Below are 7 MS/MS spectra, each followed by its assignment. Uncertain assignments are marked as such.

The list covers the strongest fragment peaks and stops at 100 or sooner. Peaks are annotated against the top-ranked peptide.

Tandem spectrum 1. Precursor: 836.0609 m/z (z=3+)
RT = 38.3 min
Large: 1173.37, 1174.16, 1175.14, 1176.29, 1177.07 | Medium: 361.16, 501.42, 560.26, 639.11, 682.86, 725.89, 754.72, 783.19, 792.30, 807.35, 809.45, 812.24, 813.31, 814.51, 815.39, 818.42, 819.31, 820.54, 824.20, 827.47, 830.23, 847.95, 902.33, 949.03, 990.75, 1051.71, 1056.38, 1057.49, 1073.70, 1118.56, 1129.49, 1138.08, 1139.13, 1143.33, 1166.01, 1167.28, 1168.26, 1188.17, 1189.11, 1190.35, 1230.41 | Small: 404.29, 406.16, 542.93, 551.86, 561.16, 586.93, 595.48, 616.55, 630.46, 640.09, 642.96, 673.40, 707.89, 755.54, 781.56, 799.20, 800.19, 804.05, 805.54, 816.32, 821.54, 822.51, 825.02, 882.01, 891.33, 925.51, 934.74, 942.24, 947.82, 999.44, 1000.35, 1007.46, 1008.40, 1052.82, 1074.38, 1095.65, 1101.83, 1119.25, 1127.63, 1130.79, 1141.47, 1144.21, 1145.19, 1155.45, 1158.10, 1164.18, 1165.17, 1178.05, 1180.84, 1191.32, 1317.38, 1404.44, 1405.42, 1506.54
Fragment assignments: 1138.08 = b16++ | 1073.70 = b15++ | 813.31 = y7 | 639.11 = y5 | 1143.33 = y11 | 682.86 = b7++ | 725.89 = b8++ or y6 | 1230.41 = y12 | 1056.38 = y10 | 361.16 = y3 | 640.09 = y5 M+1 | 1317.38 = y13 | 1144.21 = y11 M+1 | 406.16 = b1 | 1404.44 = y14 | 942.24 = y8
Best candidate: (tmtpro)-TK(tmtpro)YTSSSSGGESSC(mmts)EEGR, 99%
Molecular formula: C88[13C]14H166N24[15N]4O40S2; Mass error: +0.0 ppm; Precursor neutral mass: 2505.161 Da

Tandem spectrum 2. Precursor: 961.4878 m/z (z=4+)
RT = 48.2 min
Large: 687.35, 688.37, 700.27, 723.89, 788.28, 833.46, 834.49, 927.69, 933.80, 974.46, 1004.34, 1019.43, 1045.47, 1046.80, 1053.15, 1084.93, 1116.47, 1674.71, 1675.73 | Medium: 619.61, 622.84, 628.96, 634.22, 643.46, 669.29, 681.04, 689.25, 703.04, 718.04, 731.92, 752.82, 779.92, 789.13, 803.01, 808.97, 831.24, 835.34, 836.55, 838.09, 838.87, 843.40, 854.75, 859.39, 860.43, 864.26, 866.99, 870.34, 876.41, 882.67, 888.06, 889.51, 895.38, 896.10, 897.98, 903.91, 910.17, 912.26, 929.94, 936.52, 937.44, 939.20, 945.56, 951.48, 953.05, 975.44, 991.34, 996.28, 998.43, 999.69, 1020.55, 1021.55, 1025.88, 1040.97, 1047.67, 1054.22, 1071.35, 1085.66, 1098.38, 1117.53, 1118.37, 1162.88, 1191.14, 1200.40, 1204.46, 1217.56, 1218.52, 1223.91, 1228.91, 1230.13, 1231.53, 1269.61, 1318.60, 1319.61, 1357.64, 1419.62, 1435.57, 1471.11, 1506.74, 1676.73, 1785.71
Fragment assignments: 1053.15 = b30+++ | 723.89 = b19+++ | 687.35 = y7 | 700.27 = b18+++ | 1019.43 = b29+++ | 833.46 = b5 | 1004.34 = y32+++ | 688.37 = y7 M+1 | 1045.47 = y11 | 933.80 = b26+++ | 1116.47 = y12 | 834.49 = b5 M+1 | 974.46 = y10 | 1084.93 = b19++ | 788.28 = y8 | 1674.71 = y18 | 808.97 = b13++ or b22+++ | 859.39 = y9 | 838.09 = y18++ | 1217.56 = y13 | 1318.60 = y14 | 975.44 = y10 M+1 | 1419.62 = y15 | 1506.74 = y16 | 789.13 = y8 M+1 | 1218.52 = y13 M+1 | 1319.61 = y14 M+1 | 896.10 = b15++ | 669.29 = y7-H2O | 731.92 = b11++ | 1117.53 = y12 M+1 | 622.84 = b9++ | 1191.14 = y26++
Best candidate: (tmtpro)-NVLSDSRPAM(ox)APGSSHLGAPASTTTAADATPSGSLAR, 80% / (tmtpro)-NVLSDSRPAMAP(ox)GSSHLGAPASTTTAADATPSGSLAR, 20%
Same sequence; the site is what is uncertain.
Precursor neutral mass: 3841.922 Da

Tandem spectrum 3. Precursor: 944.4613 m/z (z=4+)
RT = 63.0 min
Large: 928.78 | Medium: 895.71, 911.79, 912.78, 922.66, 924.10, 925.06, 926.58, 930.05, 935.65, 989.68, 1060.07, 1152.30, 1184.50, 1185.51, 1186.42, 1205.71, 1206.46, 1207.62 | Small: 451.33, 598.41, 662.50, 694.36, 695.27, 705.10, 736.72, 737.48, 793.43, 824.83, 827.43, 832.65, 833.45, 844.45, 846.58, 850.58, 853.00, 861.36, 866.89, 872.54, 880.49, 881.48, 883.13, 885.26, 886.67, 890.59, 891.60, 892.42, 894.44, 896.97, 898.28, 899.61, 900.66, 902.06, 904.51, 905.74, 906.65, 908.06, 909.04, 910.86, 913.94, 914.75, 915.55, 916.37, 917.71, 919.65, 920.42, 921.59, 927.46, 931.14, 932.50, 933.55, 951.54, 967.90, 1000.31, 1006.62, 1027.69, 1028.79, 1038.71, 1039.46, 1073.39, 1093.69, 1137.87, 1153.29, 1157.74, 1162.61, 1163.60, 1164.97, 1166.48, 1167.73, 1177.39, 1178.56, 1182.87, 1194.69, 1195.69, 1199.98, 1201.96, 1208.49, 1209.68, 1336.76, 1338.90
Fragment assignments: 1152.30 = y17++ | 598.41 = y2 | 451.33 = y1
Best candidate: (tmtpro)-QM(ox)DDDK(tmtpro)DGGIEVEESDEFIREDM(ox)K(tmtpro), 98%
Molecular formula: C139[13C]21H255N33[15N]6O60S2; Mass error: +2.4 ppm; Precursor neutral mass: 3773.816 Da

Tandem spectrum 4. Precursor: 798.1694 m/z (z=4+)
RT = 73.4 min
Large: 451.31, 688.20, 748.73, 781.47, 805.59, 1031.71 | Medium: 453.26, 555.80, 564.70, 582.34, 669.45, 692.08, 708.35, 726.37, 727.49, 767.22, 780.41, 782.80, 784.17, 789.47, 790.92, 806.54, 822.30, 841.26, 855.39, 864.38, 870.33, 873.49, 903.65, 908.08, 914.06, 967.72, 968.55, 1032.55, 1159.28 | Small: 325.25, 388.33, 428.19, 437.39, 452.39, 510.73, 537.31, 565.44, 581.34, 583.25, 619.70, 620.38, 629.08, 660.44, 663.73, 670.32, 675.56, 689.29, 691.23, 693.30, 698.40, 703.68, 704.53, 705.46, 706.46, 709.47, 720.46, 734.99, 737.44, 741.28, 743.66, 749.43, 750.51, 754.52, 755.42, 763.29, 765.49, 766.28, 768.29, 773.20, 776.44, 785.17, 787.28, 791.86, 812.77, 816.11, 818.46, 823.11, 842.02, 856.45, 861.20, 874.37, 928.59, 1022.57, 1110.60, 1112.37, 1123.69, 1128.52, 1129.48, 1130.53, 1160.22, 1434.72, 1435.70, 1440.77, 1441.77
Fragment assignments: 805.59 = b9++ | 1031.71 = b13++ | 451.31 = y1 | 967.72 = b12++ | 726.37 = y4 | 582.34 = y2 | 790.92 = y12++ | 903.65 = b11++ | 1159.28 = b16++ | 669.45 = y3 | 873.49 = y5 | 708.35 = y4-H2O | 727.49 = y4 M+1 | 1128.52 = y8 | 1123.69 = b15++ | 452.39 = y1 M+1 | 1129.48 = y8 M+1 | 1110.60 = y8-H2O | 874.37 = y5 M+1 | 670.32 = y3 M+1 | 583.25 = y2 M+1
Best candidate: (tmtpro)-TTSFAESC(mmts)K(tmtpro)PVQQPSAFGSMK(tmtpro), 99%
Molecular formula: C121[13C]21H228N28[15N]6O41S3; Mass error: -0.2 ppm; Precursor neutral mass: 3188.648 Da

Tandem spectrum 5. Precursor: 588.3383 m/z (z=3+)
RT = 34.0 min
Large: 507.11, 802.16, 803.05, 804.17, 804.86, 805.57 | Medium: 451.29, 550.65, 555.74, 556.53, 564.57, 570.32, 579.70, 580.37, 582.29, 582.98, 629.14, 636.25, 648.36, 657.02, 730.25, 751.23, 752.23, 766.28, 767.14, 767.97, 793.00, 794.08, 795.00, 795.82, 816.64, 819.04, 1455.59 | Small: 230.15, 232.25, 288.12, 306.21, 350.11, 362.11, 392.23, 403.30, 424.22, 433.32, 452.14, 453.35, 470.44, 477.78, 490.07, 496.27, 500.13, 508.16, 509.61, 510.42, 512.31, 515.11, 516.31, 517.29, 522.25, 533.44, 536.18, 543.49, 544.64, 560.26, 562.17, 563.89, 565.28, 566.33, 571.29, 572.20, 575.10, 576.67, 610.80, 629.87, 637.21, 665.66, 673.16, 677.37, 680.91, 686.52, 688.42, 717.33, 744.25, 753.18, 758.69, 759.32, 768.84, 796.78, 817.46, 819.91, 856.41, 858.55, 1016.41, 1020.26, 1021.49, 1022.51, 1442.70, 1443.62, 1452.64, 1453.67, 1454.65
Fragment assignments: 507.11 = b2 | 751.23 = b4 | 629.14 = y5++ | 555.74 = y4-NH3++ or y4-H2O++ | 451.29 = y1 | 752.23 = b4 M+1 | 580.37 = y2 | 582.29 = p-H2O+++ | 657.02 = b6++ | 636.25 = b3 | 686.52 = y6++ | 508.16 = b2 M+1 | 392.23 = b1 | 637.21 = b3 M+1 | 452.14 = y1 M+1
Best candidate: (tmtpro)-SDEDK(tmtpro)EK(tmtpro), 99%
Molecular formula: C57[13C]21H130N12[15N]6O26; Mass error: +0.0 ppm; Precursor neutral mass: 1761.993 Da

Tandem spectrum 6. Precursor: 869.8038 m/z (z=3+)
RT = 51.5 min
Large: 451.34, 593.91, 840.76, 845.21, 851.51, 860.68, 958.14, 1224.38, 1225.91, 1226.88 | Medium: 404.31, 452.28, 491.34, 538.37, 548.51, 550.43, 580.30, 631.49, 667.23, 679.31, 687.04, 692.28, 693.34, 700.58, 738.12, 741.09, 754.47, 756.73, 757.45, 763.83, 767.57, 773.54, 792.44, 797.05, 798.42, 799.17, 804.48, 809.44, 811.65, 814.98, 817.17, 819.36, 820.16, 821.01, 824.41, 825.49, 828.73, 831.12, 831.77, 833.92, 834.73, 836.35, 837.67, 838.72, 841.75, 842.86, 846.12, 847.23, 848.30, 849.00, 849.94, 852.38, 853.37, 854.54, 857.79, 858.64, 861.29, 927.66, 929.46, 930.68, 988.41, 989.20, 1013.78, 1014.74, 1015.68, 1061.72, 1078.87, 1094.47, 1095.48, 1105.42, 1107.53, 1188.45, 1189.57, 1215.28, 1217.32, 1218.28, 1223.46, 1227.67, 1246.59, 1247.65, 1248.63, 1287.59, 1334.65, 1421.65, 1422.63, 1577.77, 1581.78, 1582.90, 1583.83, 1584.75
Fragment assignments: 851.51 = b6 | 593.91 = y5++ | 451.34 = y1 | 958.14 = y12++ | 693.34 = b4 | 757.45 = y8++ | 852.38 = b6 M+1 | 1421.65 = b11 | 1014.74 = b14++ | 1094.47 = b8 | 927.66 = b12++ | 580.30 = y2 | 1095.48 = b8 M+1 | 754.47 = y4 | 452.28 = y1 M+1 | 814.98 = y9++ | 929.46 = y11++ | 550.43 = a3 | 667.23 = y3 | 1422.63 = b11 M+1
Best candidate: (tmtpro)-SEGDGTQDIVDK(tmtpro)SSEK(tmtpro), 99%
Molecular formula: C91[13C]21H186N22[15N]6O41; Mass error: +1.5 ppm; Precursor neutral mass: 2606.390 Da

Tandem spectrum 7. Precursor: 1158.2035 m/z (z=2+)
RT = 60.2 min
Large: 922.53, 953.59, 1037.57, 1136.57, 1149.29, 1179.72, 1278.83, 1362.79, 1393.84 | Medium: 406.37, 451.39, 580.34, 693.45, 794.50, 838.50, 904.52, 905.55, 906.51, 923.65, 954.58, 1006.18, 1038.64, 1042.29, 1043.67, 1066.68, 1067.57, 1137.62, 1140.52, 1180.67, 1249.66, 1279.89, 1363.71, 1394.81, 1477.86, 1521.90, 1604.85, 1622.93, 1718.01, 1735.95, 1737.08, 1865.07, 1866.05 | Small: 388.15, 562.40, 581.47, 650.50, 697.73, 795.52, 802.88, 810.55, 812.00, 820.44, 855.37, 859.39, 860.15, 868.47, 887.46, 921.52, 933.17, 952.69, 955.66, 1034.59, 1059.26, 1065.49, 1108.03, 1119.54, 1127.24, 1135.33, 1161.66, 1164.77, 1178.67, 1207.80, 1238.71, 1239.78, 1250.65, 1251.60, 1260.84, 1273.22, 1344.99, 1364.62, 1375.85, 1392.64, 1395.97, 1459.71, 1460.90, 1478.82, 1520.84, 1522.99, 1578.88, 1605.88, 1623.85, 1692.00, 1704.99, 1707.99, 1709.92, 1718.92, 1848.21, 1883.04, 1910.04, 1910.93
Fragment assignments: 1393.84 = b7 | 953.59 = b3 | 1362.79 = y9 | 922.53 = y5 | 1136.57 = y7 | 1037.57 = y6 | 1179.72 = b5 | 1278.83 = b6 | 1149.29 = p-H2O++ | 1865.07 = b11 | 451.39 = y1 | 1066.68 = b4 | 905.55 = y5-NH3 | 1735.95 = b10 | 1394.81 = b7 M+1 | 580.34 = y2 | 1521.90 = b8 | 1249.66 = y8 | 1363.71 = y9 M+1 | 1279.89 = b6 M+1 | 794.50 = y4 | 693.45 = y3 | 1180.67 = b5 M+1 | 904.52 = y5-H2O | 1718.01 = b10-H2O | 923.65 = y5 M+1 | 1477.86 = y10 | 1622.93 = b9 | 906.51 = y5-NH3 M+1 | 954.58 = b3 M+1 | 1737.08 = b10 M+1 | 1137.62 = y7 M+1 | 1866.05 = b11 M+1 | 838.50 = b2 | 1604.85 = b9-H2O | 1067.57 = b4 M+1 | 406.37 = b1 | 1250.65 = y8 M+1 | 562.40 = y2-H2O | 795.52 = y4 M+1 | 1522.99 = b8 M+1 | 1910.04 = y11 | 810.55 = a2 | 812.00 = b9++ | 1375.85 = b7-H2O | 1119.54 = y7-NH3 | 1478.82 = y10 M+1 | 1260.84 = b6-H2O | 820.44 = b2-H2O | 1161.66 = b5-H2O | 1910.93 = y11 M+1 | 1623.85 = b9 M+1 | 581.47 = y2 M+1
Best candidate: (tmtpro)-TK(tmtpro)DLIVDQTIEK(tmtpro), 50% / (tmtpro)-TK(tmtpro)DLLVDQTIEK(tmtpro), 50%
The I/L forms fit the peaks equally well.
Precursor neutral mass: 2314.392 Da

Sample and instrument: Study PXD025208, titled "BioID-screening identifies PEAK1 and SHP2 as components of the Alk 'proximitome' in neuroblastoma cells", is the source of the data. The material is from Homo sapiens. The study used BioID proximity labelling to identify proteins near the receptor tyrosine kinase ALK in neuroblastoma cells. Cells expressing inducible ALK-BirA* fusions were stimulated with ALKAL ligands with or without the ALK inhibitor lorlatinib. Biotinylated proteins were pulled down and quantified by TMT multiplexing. Sample details: strain: neuroblastoma cell line expressing inducible ALK-BirA*; material: cells; extract: streptavidin pull-down of biotinylated proteins. The proteins had been digested by trypsin. Spectra were recorded on Orbitrap Fusion Lumos using CID fragmentation. Fragment m/z values are accurate only to about 0.5.